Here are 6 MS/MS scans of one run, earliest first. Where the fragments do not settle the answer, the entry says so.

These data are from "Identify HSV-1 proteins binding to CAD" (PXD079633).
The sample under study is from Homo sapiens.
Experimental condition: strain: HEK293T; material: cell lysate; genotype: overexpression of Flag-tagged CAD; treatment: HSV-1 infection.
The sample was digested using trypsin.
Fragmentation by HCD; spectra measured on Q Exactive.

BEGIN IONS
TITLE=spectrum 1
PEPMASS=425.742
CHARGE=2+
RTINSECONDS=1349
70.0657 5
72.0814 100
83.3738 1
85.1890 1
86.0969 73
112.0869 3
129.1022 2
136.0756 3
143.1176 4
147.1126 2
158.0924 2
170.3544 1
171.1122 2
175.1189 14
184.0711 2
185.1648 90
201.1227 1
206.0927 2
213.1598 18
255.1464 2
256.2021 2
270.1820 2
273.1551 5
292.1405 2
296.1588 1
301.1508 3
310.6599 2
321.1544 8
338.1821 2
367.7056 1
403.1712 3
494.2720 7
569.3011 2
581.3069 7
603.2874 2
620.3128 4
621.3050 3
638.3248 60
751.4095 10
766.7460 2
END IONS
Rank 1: VLGSGVYR
Posterior probability: 0.99
Modifications: none
Molecular formula: C38H63N11O11
Monoisotopic mass: 849.4709 Da
Protein: Multifunctional protein CAD (CAD, P27708)
Organism: Homo sapiens
Measured neutral mass: 849.469 Da
Residues whose order the peaks leave open: G5-V6
Labelled peaks: 72.08 [Imm-V] | 86.10 [Imm-L/I] | 112.09 [Imm-R-NH3] | 136.08 [Imm-Y] | 143.12 [int. LG-CO] | 158.09 [y1-NH3] | 171.11 [int. LG] | 175.12 [y1] | 185.16 [a2] | 213.16 [b2] | 270.18 [b3] | 301.15 [int. GSGV] | 310.66 [y6-H2O++] | 321.15 [y2-NH3] | 338.18 [y2] | 494.27 [y4] | 581.31 [y5] | 620.31 [y6-H2O] | 621.31 [y6-NH3] | 638.32 [y6] | 751.41 [y7]

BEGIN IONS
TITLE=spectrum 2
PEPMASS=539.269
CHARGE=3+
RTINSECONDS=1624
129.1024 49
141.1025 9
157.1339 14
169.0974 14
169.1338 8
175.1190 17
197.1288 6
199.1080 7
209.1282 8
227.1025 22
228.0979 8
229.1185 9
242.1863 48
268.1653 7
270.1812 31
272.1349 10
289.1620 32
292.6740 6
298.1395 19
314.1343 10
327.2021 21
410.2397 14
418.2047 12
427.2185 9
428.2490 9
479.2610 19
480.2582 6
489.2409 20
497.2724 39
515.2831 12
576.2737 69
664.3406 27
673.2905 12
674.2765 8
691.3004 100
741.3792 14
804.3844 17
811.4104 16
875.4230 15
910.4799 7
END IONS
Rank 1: [Carbamidomethyl]-VLGTSPEAIDSAENR
Posterior probability: 0.75
Measured neutral mass: 1614.785 Da
Labelled peaks: 129.10 [a1] | 175.12 [y1] | 199.11 [int. PE-CO] | 227.10 [int. PE] | 229.12 [int. ID] | 242.19 [a2] | 270.18 [b2] | 272.13 [y2-NH3] | 289.16 [y2] | 298.14 [int. PEA] | 314.13 [int. SPE] | 327.20 [b3] | 410.24 [b4-H2O] | 418.20 [y3] | 428.25 [b4] | 489.24 [y4] | 497.27 [b5-H2O] | 515.28 [b5] | 576.27 [y5] | 673.29 [y6-H2O] | 674.28 [y6-NH3] | 691.30 [y6] | 741.38 [b7] | 804.38 [y7] | 875.42 [y8]

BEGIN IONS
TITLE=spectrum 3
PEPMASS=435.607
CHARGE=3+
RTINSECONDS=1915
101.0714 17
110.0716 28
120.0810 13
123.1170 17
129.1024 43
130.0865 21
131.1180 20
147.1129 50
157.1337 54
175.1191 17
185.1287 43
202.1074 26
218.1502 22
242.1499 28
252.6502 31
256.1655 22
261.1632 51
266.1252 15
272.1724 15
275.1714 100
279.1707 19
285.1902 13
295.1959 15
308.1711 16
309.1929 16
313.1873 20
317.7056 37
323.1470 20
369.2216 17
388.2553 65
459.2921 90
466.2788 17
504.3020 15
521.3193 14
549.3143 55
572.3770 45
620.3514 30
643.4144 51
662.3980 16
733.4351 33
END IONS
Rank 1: LGHQLLALAIGAK
Posterior probability: 0.99
Modifications: none
Molecular formula: C60H105N17O15
Monoisotopic mass: 1303.7976 Da
Protein: Multifunctional protein CAD (CAD, P27708)
Organism: Homo sapiens
Measured neutral mass: 1303.799 Da
Residues whose order the peaks leave open: L1-H3, Q4-L5
Labelled peaks: 101.07 [Imm-Q] | 110.07 [Imm-H] | 129.10 [y1-H2O] | 130.09 [y1-NH3] | 147.11 [y1] | 157.13 [int. LA-CO] | 185.13 [int. LA] | 218.15 [y2] | 242.15 [int. QL] | 256.17 [int. ALA] | 266.13 [int. HQ] | 275.17 [y3] | 308.17 [b3] | 313.19 [int. AIGA] | 323.15 [int. GHQ] | 388.26 [y4] | 459.29 [y5] | 521.32 [a5] | 549.31 [b5] | 572.38 [y6] | 643.41 [y7] | 662.40 [b6] | 733.44 [b7]

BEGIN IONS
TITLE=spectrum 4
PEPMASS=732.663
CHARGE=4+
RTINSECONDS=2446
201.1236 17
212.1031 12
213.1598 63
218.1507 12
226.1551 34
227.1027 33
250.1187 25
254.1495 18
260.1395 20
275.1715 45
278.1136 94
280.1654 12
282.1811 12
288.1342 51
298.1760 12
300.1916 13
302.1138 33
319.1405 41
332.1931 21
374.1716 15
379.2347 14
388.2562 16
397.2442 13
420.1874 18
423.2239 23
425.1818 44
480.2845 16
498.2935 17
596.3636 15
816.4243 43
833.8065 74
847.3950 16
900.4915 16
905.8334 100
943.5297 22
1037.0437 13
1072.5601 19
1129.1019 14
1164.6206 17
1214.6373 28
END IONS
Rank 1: VLSEPNPRPVFGIC[Carbamidomethyl]LGH[Carbamidomethyl]QLLALAIGAK
Posterior probability: 0.25
Other contenders: VLSE[Carbamidomethyl]PNPRPVFGIC[Carbamidomethyl]LGHQLLALAIGAK 0.05
Positional isomers that this scan does not fully resolve.
Measured neutral mass: 2926.623 Da
Labelled peaks (first sequence): 201.12 [y2-NH3] | 213.16 [b2] | 218.15 [y2] | 275.17 [y3] | 282.18 [b3-H2O] | 300.19 [b3] | 388.26 [y4] | 596.36 [y11++] | 833.81 [y23+++] | 905.83 [y25+++] | 943.53 [y26+++]

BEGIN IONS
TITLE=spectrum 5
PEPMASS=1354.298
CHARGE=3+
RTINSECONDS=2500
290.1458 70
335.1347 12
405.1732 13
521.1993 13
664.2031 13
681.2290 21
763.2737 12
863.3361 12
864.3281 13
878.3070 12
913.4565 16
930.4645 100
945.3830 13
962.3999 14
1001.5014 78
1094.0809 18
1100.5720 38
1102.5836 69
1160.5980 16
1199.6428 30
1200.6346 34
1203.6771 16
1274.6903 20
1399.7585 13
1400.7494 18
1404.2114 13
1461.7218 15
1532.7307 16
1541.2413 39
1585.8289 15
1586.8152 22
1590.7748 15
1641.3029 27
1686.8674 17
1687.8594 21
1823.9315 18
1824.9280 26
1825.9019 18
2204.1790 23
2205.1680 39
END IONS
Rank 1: DAYGNC[Carbamidomethyl]VTVC[Carbamidomethyl]NMEN[Deamidated]LDPLGIHTGESIVVAPSQTLNDR
Posterior probability: 0.55
Other contenders: DAYGNC[Carbamidomethyl]VTVC[Carbamidomethyl]N[Deamidated]MENLDPLGIHTGESIVVAPSQTLNDR 0.20
Positional isomers that this scan does not fully resolve.
Measured neutral mass: 4059.872 Da
Labelled peaks (first sequence): 290.15 [y2] | 335.13 [int. YGN] | 521.20 [b5] | 664.20 [b6-NH3] | 681.23 [b6] | 763.27 [b7-NH3] | 863.34 [b8-H2O] | 864.33 [b8-NH3] | 930.46 [y8] | 962.40 [b9-H2O] | 1001.50 [y9] | 1094.08 [y21-NH3++] | 1100.57 [y10] | 1102.58 [y21++] | 1199.64 [y11] | 1399.76 [y13] | 1404.21 [y26++] | 1532.73 [y28-NH3++] | 1541.24 [y28++] | 1585.83 [y15] | 1590.77 [y29++] | 1641.30 [y30++] | 1686.87 [y16] | 1687.86 [y16 M+1] | 1823.93 [y17] | 1824.93 [y17 M+1] | 2204.18 [y21] | 2205.17 [y21 M+1]

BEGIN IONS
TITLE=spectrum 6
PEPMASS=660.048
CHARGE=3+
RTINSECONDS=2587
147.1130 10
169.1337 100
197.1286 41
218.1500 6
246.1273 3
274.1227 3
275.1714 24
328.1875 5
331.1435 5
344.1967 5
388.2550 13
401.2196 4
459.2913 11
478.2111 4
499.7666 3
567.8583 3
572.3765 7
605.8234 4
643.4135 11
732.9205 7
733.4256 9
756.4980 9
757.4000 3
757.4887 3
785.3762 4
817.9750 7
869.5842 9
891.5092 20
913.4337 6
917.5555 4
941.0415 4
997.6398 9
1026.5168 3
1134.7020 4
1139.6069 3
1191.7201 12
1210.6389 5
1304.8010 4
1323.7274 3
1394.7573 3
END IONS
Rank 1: PVFGIC[Carbamidomethyl]LGHQLLALAIGAK
Posterior probability: 0.99
Modifications: carbamidomethylation on C6
Molecular formula: C92H152N24O22S
Monoisotopic mass: 1977.1234 Da
Protein: Multifunctional protein CAD (CAD, P27708)
Organism: Homo sapiens
Measured neutral mass: 1977.122 Da
Residues whose order the peaks leave open: none
Labelled peaks: 147.11 [y1] | 169.13 [a2] | 197.13 [b2] | 218.15 [y2] | 246.13 [int. IC[Carbamidomethyl]-CO] | 274.12 [int. IC[Carbamidomethyl]] | 275.17 [y3] | 331.14 [int. GIC[Carbamidomethyl]] | 344.20 [b3] | 388.26 [y4] | 401.22 [b4] | 459.29 [y5] | 478.21 [int. FGIC[Carbamidomethyl]] | 567.86 [y11++] | 572.38 [y6] | 643.41 [y7] | 732.92 [y14++] | 733.43 [y14++ M+1] | 756.50 [y8] | 817.98 [y16++] | 869.58 [y9] | 891.51 [y17++] | 941.04 [y18++] | 997.64 [y10] | 1134.70 [y11] | 1191.72 [y12] | 1304.80 [y13]